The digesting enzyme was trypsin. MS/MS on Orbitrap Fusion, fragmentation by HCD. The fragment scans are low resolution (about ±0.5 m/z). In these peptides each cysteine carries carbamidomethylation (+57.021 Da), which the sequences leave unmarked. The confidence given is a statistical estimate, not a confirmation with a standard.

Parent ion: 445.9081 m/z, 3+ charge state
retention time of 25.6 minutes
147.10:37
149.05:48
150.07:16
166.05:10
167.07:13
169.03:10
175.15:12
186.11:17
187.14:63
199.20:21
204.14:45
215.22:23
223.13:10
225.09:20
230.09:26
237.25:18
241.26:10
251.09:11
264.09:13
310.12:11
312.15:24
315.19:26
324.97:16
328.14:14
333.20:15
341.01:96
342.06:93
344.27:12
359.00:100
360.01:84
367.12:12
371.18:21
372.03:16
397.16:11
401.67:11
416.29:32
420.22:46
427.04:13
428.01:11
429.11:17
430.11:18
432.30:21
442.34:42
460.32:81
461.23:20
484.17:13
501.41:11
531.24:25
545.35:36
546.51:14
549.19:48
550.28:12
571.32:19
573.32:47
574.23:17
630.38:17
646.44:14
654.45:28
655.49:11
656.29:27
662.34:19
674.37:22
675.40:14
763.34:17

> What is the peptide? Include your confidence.
  RTTTITIESEGK: 0.99

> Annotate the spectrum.
147.10 is y1 +K | 204.14 is y2 +G | 333.20 is y3 +E | 420.22 is y4 +S | 549.19 is y5 +E | 662.34 is y6 +I | 763.34 is y7 +T | 460.32 is b4 | 573.32 is b5 +I | 674.37 is b6 +T | 186.11 is y2-H2O | 187.14 is y2-NH3 | 315.19 is y3-H2O | 461.23 is b4 isotope | 550.28 is y5 isotope | 574.23 is b5 isotope

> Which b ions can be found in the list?
b4, b5 and b6.

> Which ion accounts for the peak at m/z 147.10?
The peak at m/z 147.10 is assigned to y1, which represents the last residue (K), charge 1+.

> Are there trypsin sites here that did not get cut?
1, after R1.

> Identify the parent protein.
Chromodomain-helicase-DNA-binding protein 8 (CHD8, Q9HCK8), residues 1337 to 1348.